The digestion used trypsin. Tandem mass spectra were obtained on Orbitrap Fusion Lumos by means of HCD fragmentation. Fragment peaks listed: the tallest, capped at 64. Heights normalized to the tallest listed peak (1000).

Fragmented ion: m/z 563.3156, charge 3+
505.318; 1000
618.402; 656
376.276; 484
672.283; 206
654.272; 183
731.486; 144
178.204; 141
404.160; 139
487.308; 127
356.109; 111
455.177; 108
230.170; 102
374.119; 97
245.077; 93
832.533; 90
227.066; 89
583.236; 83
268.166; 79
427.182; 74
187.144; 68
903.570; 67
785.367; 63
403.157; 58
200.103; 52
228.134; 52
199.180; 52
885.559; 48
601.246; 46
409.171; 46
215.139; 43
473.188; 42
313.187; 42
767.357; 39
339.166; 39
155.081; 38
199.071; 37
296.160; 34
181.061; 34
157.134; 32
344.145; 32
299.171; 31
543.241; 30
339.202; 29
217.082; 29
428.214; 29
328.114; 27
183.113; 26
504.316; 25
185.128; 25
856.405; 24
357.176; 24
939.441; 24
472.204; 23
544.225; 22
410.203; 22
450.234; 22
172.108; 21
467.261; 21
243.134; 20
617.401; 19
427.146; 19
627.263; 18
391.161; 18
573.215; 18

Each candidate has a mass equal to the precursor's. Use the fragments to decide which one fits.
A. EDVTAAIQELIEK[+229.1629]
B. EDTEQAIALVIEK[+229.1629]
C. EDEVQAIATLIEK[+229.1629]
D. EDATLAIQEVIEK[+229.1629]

C.

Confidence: high, 99%
Matched peaks:
- y1, 376.276
- y2, 505.318
- y3, 618.402
- y4, 731.486
- y5, 832.533
- y6, 903.570
- b2, 245.077
- b3, 374.119
- b4, 473.188
- b5, 601.246
- b6, 672.283
- b7, 785.367
- b8, 856.405
- y2-H2O, 487.308
- y6-H2O, 885.559
- b2-H2O, 227.066
- b3-H2O, 356.109
- b4-H2O, 455.177
- b5-H2O, 583.236
- b6-H2O, 654.272
- b7-H2O, 767.357
- b9-H2O, 939.441
- a2, 217.082
- internal AI-CO, 157.134
- internal QA-CO, 172.108
- internal AI, 185.128
- internal TL-CO, 187.144
- internal QA, 200.103
- internal TL, 215.139
- internal VQ, 228.134
- internal IE, 243.134
- internal VQA, 299.171
- internal QAI, 313.187
- internal EVQ-H2O, 339.166
- internal DEV, 344.145
- internal EVQ, 357.176
- internal EVQA, 428.214
- internal DEVQ, 472.204
- whole tag, 230.170